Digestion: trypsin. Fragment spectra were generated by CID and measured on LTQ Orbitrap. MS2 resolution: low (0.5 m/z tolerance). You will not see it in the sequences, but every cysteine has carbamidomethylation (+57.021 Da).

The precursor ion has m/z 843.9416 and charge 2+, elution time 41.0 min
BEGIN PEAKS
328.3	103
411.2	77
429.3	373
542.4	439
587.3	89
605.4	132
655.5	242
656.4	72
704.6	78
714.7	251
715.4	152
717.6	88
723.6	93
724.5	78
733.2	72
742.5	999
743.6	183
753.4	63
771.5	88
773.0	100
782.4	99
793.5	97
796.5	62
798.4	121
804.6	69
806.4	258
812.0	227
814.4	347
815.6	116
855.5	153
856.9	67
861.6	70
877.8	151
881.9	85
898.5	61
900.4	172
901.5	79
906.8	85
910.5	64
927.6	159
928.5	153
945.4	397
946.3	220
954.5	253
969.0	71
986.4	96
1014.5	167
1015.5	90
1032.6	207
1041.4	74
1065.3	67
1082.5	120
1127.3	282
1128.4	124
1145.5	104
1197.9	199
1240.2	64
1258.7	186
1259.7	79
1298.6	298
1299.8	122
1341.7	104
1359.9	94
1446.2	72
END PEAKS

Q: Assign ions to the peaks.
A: 742.5 [y7]; 542.4 [y5]; 945.4 [b9]; 429.3 [y4]; 814.4 [b8-H2O]; 1298.6 [y12]; 954.5 [y9]; 655.5 [y6]; 946.3 [b9 isotope]; 1032.6 [b10]; 1197.9 [y11]; 1258.7 [b12]; 743.6 [y7 isotope]; 927.6 [b9-H2O]; 855.5 [y8]; 715.4 [b7-H2O]; 605.4 [b6]; 1299.8 [y12 isotope]; 1082.5 [y10]; 815.6 [b8-H2O isotope]; 1341.7 [b13-H2O]; 1145.5 [b11]; 328.3 [y3]; 1359.9 [b13]; 723.6 [y13 2+]; 587.3 [b6-H2O]; 1259.7 [b12 isotope]; 411.2 [y4-H2O]; 733.2 [b7]; 656.4 [y6 isotope]; 804.6 [a8]

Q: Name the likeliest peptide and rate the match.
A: AGIFTDQVLSLLTGDH
Confidence: 0.99

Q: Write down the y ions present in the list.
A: y3, y4, y5, y6, y7, y8, y9, y10, y11, y12 and y13.

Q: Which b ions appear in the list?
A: b6, b7, b9, b10, b11, b12 and b13.